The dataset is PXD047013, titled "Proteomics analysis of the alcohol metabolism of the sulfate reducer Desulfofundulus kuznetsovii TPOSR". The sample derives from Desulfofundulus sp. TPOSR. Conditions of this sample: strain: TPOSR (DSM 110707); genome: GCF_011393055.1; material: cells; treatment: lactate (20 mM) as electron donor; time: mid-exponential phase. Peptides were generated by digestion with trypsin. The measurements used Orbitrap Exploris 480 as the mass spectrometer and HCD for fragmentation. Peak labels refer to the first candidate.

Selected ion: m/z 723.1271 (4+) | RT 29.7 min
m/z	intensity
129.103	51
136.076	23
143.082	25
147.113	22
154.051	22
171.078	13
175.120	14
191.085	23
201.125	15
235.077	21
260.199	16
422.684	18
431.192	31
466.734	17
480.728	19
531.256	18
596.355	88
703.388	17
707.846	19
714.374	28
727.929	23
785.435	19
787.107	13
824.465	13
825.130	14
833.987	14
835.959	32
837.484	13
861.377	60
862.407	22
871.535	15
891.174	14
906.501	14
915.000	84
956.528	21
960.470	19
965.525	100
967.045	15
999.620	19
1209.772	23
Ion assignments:
y1-H2O 129.103
y1 147.113
b2-CH4SO 171.078
VT internal 201.125
b2 235.077
y2 260.199
b8-NH3^2 422.684
b8^2 431.192
b9^2 480.728
b10^2 531.256
y12^2 727.929
y13^2 785.435
y14^2 835.959
b8 861.377
y7 871.535
y16-NH3^2 906.501
y16^2 915.000
y17-H2O^2 956.528
y17^2 965.525
y8 999.620
y10 1209.772
Candidates, best first:
* SM[Oxidation]EKPGTNVTGTTDMNPIKEQLQLLK 0.90
Calculated monoisotopic mass: 2888.4623 Da | Precursor mass error: +5.9 ppm | From protein: Putative ABC transport system substrate-binding protein (SAMN02745219_02680, A0A1M6JRJ3) | Residues: 136-161 | Measured neutral mass: 2888.479 Da | Stretches of unproven order: S1-M2, E3-N8, G11-T12, M15-N16, P17-I18, E20-L24